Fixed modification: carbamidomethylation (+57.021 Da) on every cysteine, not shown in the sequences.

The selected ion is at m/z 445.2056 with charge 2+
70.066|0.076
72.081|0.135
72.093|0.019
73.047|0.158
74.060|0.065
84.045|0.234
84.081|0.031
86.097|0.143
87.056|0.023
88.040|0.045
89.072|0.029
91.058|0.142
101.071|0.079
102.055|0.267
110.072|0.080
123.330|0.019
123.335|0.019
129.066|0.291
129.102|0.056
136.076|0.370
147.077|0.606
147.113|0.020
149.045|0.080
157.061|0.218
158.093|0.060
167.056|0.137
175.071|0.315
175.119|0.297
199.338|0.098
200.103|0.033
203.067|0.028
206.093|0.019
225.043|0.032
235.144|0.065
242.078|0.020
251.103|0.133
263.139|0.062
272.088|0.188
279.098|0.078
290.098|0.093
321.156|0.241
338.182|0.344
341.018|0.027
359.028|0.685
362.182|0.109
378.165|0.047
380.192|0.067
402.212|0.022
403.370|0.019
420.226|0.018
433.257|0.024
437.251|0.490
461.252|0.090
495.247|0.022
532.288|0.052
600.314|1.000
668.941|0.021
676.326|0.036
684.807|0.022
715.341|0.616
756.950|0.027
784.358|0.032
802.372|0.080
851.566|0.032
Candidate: SSDYVYR 99%
PTMs: none
Theoretical neutral mass: 888.3977 Da
Precursor error: -1.2 ppm
Matched intensity: 62%
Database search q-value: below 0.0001
Protein: Metallo-beta-lactamase domain-containing protein 1 (A0A5K4F0M2)
Protein positions: 19-25
Protein's organism: Schistosoma mansoni
Residues the ladder does not order: none
Peaks accounted for: 175.119: y1 +R, 338.182: y2 +Y, 437.251: y3 +V, 600.314: y4 +Y, 715.341: y5 +D, 802.372: y6 +S, 175.071: b2 +SS, 290.098: b3 +D, 158.093: y1-NH3, 321.156: y2-NH3, 420.226: y3-NH3, 784.358: y6-H2O, 157.061: b2-H2O, 272.088: b3-H2O, 147.077: a2, 203.067: int. SD, 235.144: int. YV-CO, 251.103: int. DY-CO, 263.139: int. YV, 279.098: int. DY, 378.165: int. DYV, 72.081: Imm-V, 88.040: Imm-D, 136.076: Imm-Y

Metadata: Organism(s): Schistosoma mansoni. Conditions of this sample: material: esophageal fragment; time: adult, 45 days after mouse infection. Digestion was done with trypsin.